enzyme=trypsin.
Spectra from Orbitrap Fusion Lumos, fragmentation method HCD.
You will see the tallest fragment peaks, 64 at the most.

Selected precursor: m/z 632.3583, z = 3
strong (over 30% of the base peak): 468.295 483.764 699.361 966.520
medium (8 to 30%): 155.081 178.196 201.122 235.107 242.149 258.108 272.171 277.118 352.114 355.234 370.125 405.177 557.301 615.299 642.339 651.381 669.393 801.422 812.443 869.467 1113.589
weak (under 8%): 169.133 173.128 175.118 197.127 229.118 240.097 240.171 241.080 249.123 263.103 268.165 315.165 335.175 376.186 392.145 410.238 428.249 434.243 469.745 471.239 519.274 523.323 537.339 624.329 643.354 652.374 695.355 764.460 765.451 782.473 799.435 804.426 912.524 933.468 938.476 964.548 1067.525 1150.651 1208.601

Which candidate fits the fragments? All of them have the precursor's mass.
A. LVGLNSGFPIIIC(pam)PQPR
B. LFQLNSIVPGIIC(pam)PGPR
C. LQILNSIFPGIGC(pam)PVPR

Answer: C

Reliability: 90%
Peaks accounted for:
155.081: int(PG)
169.133: int(PV-28)
173.128: int(SI-28)
175.118: y1
197.127: int(PV)
201.122: int(SI)
242.149: b2
268.165: int(PGI)
272.171: y2
315.165: int(LNS)
355.234: b3
428.249: int(ILNS)
468.295: y4
483.764: y9^2
557.301: y10^2
642.339: y5
651.381: b6-18
669.393: b6
699.361: y6
764.460: b7-18
765.451: b7-17
782.473: b7
812.443: y7
869.467: y8
912.524: b8-17
966.520: y9
1113.589: y10